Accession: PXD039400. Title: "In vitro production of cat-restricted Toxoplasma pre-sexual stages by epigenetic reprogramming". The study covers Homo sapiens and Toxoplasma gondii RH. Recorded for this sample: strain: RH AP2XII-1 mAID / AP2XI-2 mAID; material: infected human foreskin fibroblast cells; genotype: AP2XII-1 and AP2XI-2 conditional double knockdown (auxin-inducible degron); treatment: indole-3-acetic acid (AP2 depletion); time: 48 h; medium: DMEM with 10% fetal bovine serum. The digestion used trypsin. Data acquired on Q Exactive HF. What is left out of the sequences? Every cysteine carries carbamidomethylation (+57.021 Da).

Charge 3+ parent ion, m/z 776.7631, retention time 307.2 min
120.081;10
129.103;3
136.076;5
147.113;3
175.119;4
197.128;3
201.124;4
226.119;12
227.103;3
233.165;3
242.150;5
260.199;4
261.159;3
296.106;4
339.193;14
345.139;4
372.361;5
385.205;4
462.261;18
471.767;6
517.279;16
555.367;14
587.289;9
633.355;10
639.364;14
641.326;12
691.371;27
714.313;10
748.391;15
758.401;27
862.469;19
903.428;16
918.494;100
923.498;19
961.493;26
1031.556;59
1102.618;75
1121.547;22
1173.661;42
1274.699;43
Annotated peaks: 147.113 (y1) | 633.355 (y6) | 748.391 (y7) | 918.494 (y9) | 1031.556 (y10) | 1102.618 (y11) | 1173.661 (y12) | 1274.699 (y13) | 129.103 (y1-H2O) | 923.498 (b9-H2O) | 201.124 (int. LS) | 226.119 (int. PQ) | 242.150 (int. QL)
Sequences that fit:
1. VDPQLSLSTITAALGLDDATAKK (confidence 90%)
PTMs: none
Formula: C101H174N26O36
Calculated mass: 2327.2584 Da
Mass error: +3.9 ppm
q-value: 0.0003
From protein: Cullin family protein (BN1205_083170, B9QE00)
Residues: 772-794